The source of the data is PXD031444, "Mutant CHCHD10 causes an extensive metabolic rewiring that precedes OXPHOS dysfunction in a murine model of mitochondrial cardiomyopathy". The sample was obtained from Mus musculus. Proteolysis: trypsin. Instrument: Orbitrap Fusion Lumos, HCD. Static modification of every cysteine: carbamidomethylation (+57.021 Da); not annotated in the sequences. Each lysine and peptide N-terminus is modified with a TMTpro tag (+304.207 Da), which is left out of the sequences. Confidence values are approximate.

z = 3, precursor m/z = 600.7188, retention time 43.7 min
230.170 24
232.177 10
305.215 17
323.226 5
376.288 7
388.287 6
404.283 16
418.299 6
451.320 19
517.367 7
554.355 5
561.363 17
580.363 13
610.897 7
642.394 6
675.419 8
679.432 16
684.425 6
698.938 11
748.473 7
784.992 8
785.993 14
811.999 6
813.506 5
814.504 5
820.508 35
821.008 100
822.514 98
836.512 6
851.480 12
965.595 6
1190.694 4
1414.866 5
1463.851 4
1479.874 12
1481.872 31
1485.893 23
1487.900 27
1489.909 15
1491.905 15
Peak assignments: 451.320 is y1, 561.363 is b5++, 305.215 is whole tag, 404.283 is b1, 679.432 is y3, 580.363 is y2, 851.480 is y5, 698.938 is y7++, 675.419 is b7++, 517.367 is b2, 610.897 is b6++, 376.288 is a1, 642.394 is y6++
Proposed peptide: VLKGDVEK
Assignment confidence: near certain
Alternative assignments: none
Elemental formula: C63[13C]21H145N13[15N]6O22; Calculated monoisotopic mass: 1799.1338 Da; Error: +0.4 ppm; Explained intensity: 24%; Cleavages seen: 6 of 7; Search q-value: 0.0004